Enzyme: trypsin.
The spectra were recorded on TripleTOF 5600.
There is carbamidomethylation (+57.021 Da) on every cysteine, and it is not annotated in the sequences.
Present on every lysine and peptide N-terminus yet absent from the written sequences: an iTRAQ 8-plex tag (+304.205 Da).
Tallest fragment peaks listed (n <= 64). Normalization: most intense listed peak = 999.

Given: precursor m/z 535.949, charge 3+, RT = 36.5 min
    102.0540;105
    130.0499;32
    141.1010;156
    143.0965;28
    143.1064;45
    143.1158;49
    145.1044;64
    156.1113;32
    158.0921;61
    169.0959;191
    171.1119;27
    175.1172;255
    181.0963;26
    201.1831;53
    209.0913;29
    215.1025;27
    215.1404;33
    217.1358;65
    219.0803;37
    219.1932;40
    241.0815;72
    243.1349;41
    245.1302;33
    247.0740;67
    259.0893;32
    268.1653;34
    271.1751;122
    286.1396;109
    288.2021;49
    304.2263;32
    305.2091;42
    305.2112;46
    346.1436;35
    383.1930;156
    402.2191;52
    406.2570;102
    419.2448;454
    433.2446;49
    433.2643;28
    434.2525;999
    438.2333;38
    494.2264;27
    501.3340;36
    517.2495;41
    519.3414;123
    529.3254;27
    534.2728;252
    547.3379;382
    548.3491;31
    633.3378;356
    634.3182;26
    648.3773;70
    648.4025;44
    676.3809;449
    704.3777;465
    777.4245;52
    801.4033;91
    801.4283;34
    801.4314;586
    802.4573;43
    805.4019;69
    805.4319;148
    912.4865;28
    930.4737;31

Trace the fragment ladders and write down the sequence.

The 3+ precursor at m/z 535.949 corresponds to a neutral mass of 1604.825 Da.

Take water plus a proton (19.018) as the start and read the y series from the C-terminus:
y1 175.1172: +156.0994 = R
y2 288.2021: +113.0849 = L/I
y3 419.2448: +131.0427 = M
y4 534.2728: +115.0280 = D
y5 633.3378: +99.0650 = V
y6 704.3777: +71.0399 = A
y7 801.4283: +97.0506 = P
y8 930.4737: +129.0454 = E
Intact peptide (MH+) less the final y ion: 675.36 = a stretch of undetermined residues

Reading the b ions from the N-terminus, with a proton (1.007) as the start:
b1 434.2525: +433.2452 = E with the terminal +304.21
b2 547.3379: +113.0854 = L/I
b3 676.3809: +129.0430 = E
b4 805.4319: +129.0510 = E

matched_peptide = ELEEPAVDMLR; calculated_mass = 1604.839 Da. The masses do not tell L from I, so that choice is not read from the ladders.

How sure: 99%
Peak identities: imm. E = 102.0540, int(PA-CO) = 141.1010, y_1-NH3 = 158.0921, int(PA) = 169.0959, int(AV) = 171.1119, y_1 = 175.1172, int(VD) = 215.1025, int(LE-CO) = 215.1404, int(ML-CO) = 217.1358, int(DM-CO) = 219.0803, int(LE) = 243.1349, int(ML) = 245.1302, int(DM) = 247.0740, int(PAV) = 268.1653, y_2-NH3 = 271.1751, int(AVD) = 286.1396, y_2 = 288.2021, cleaved tag = 305.2112, int(VDM) = 346.1436, int(PAVD) = 383.1930, y_3-NH3 = 402.2191, a_1 = 406.2570, y_3 = 419.2448, b_1 = 434.2525, y_4-NH3 = 517.2495, a_2 = 519.3414, b_2-H2O = 529.3254, y_4 = 534.2728, b_2 = 547.3379, y_5 = 633.3378, a_3 = 648.3773, b_3 = 676.3809, y_6 = 704.3777, a_4 = 777.4245, y_7 = 801.4283, b_4 = 805.4319, y_8 = 930.4737